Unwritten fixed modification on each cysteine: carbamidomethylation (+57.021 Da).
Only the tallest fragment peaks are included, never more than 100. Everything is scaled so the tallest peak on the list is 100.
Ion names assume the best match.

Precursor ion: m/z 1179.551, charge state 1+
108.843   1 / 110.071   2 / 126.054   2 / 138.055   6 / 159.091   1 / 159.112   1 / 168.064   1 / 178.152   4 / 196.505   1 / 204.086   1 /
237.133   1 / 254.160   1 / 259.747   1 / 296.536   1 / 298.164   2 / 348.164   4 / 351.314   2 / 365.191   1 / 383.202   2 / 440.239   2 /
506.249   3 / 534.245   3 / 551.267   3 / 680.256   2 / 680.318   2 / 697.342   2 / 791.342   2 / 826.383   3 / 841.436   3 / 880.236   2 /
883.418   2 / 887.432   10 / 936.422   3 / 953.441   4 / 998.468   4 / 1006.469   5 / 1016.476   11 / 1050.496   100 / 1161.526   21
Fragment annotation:
159.091	immonium W
254.160	int(PR)
383.202	b3
440.239	int(PRW)
551.267	b4-H2O
680.318	b5-NH3
697.342	b5
826.383	b6
936.422	y7-NH3
953.441	y7
998.468	b8
1050.496	y8
1161.526	parent-H2O
Best candidate: EPRWQETAY
Posterior probability: 90%
Monoisotopic mass: 1178.5356 Da
Cleavages seen: 6 of 8
From protein: RING finger protein unkempt homolog (UNK, Q9C0B0)
Neutral mass: 1178.544 Da

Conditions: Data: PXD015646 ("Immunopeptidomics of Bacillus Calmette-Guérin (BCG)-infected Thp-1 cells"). No digest: the peptides were measured without adding a protease. Measured on Orbitrap Fusion Lumos.